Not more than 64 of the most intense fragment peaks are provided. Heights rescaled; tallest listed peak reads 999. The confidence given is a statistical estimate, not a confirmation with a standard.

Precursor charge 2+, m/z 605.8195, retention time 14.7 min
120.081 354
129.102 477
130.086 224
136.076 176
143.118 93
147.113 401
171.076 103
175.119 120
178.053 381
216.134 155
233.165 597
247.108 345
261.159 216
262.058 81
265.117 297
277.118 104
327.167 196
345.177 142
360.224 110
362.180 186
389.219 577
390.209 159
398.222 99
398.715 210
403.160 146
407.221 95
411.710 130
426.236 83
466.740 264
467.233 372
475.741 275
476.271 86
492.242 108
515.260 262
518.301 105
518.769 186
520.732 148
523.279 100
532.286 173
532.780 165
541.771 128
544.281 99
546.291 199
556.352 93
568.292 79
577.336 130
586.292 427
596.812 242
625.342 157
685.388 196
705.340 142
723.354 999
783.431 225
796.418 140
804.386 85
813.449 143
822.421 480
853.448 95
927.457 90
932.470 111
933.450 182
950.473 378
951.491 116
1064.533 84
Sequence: FLQVHASSGHK, 99%
Elemental formula: C54H83N17O15
Calculated monoisotopic mass: 1209.6255 Da
Precursor mass error: -0.8 ppm
Share of listed intensity explained: 59%
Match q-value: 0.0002
Protein: Protein pelota homolog (PELO, Q9BRX2)
Location: 240-250
Protein's organism: Homo sapiens
Precursor neutral mass: 1209.624 Da
Residues the ladder does not order: S7-G9
Identified fragments: 147.113 y1+, 515.260 y5+, 586.292 y6+, 723.354 y7+, 362.180 y7++, 822.421 y8+, 411.710 y8++, 950.473 y9+, 475.741 y9++, 532.286 y10++, 261.159 b2+, 389.219 b3+, 625.342 b5+, 927.457 b9+, 1064.533 b10+, 129.102 y1-H2O+, 130.086 y1-NH3+, 568.292 y6-H2O+, 705.340 y7-H2O+, 932.470 y9-H2O+, 933.450 y9-NH3+, 466.740 y9-H2O++, 467.233 y9-NH3++, 523.279 y10-H2O++, 233.165 a2+, 596.812 precursor-H2O++, 120.081 imm(F)

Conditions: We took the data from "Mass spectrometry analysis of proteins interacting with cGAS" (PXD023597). Taxonomy: Homo sapiens. Sample details: strain: HEK293A; material: cell lysate immunoprecipitate; extract: S-protein agarose pull-down, SDS-PAGE gel slices, trypsin digest. Protein cleavage by trypsin. The mass spectrometer used was LTQ Orbitrap Elite, with HCD as the fragmentation method.